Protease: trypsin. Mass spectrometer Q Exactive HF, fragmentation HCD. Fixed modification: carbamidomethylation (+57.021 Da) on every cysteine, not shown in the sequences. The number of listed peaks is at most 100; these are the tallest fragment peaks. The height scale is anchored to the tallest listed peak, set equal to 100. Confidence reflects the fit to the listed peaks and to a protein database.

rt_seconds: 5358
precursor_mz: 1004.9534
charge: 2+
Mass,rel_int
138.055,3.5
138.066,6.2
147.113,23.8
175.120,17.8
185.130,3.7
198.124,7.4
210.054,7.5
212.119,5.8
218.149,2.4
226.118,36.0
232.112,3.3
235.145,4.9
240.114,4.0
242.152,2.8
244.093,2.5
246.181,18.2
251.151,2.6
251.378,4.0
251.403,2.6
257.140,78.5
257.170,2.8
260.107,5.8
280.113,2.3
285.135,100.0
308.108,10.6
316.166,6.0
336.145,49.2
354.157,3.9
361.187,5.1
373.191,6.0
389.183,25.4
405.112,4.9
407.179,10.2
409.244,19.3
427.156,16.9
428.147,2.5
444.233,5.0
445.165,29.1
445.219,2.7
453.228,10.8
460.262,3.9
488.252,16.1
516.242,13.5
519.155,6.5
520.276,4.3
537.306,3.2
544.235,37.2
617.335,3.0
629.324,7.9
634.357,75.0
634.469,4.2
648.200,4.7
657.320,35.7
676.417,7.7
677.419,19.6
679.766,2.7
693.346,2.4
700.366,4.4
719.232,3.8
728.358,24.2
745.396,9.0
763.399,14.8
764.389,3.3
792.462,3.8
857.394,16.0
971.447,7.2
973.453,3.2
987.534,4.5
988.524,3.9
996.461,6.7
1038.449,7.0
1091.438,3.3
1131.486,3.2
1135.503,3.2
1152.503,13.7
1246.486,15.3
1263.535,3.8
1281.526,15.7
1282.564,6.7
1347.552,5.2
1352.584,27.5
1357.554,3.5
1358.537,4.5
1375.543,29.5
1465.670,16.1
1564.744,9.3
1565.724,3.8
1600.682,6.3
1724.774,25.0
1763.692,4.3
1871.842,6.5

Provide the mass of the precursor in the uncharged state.
2007.892 Da, where the mass equals 2 times (m/z − 1.00728).

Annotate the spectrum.
147.113 = y1 +K; 246.181 = y2 +V; 409.244 = y3 +Y; 537.306 = y4 +Q; 634.357 = y5 +P; 763.399 = y6 +E; 1038.449 = y8 +CD; 1152.503 = y9 +N; 1281.526 = y10 +E; 1352.584 = y11 +A; 1465.670 = y12 +L; 1564.744 = y13 +V; 1724.774 = y14 +C; 1871.842 = y15 +F; 285.135 = b2 +HF; 445.165 = b3 +C; 544.235 = b4 +V; 657.320 = b5 +L; 728.358 = b6 +A; 857.394 = b7 +E; 971.447 = b8 +N; 1131.486 = b9 +C; 1246.486 = b10 +D; 1375.543 = b11 +E; 1600.682 = b13 +PQ; 1763.692 = b14 +Y; 520.276 = y4-NH3; 617.335 = y5-NH3; 745.396 = y6-H2O; 1263.535 = y10-H2O; 427.156 = b3-H2O; 1357.554 = b11-H2O; 1358.537 = b11-NH3; 679.766 = b11-NH3 2+; 257.140 = a2; 516.242 = a4; 629.324 = a5; 1347.552 = a11; 185.130 = int LA; 198.124 = int PQ-CO; 226.118 = int PQ; 232.112 = int CV-CO; 244.093 = int EN; 260.107 = int CV; 280.113 = int FC-CO; 308.108 = int FC; 373.191 = int CVL; 389.183 = int PQY; 405.112 = int CDE; 407.179 = int FCV; 488.252 = int PQYV; 519.155 = int ENCD

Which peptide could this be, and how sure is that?
HFCVLAENCDEPQYVK
Chance of being right: 0.99
Could also be: n/a

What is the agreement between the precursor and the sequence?
The error is +5.2 ppm relative to the theoretical m/z of 1004.9482.

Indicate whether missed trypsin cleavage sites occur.
None present.